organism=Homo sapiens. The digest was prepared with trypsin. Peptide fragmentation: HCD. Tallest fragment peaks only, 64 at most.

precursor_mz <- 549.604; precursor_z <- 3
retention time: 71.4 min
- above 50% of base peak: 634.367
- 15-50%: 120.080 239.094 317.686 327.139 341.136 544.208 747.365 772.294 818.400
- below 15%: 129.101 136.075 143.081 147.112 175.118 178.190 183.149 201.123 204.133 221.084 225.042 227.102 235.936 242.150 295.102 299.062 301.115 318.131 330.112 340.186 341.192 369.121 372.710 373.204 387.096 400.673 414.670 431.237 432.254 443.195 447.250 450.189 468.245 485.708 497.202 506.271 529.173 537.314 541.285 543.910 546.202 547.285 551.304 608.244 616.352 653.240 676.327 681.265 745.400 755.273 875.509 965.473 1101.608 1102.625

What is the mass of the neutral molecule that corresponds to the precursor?
It is 1645.790 Da, since (m/z − 1.00728) × 3 gives that value.

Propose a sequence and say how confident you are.
AAGNECPELQPPVHGK, 0.99

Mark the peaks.
147.112 = y1, 204.133 = y2, 341.192 = y3, 537.314 = y5, 634.367 = y6, 317.686 = y6++, 875.509 = y8, 1101.608 = y10, 551.304 = y10++, 143.081 = b2, 443.195 = b5, 546.202 = b6, 772.294 = b8, 129.101 = y1-H2O, 745.400 = y7-NH3, 373.204 = y7-NH3++, 529.173 = b6-NH3, 755.273 = b8-NH3, 301.115 = internal GNE, 330.112 = internal ECP, 340.186 = internal PEL, 431.237 = internal PPVH, 468.245 = internal PELQ

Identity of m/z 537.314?
Ion y5 is the peak at m/z 537.314: the last 5 residues (PVHGK), charge 1+.

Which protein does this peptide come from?
Mannan-binding lectin serine protease 1 (MASP1, P48740), residues 296 to 311.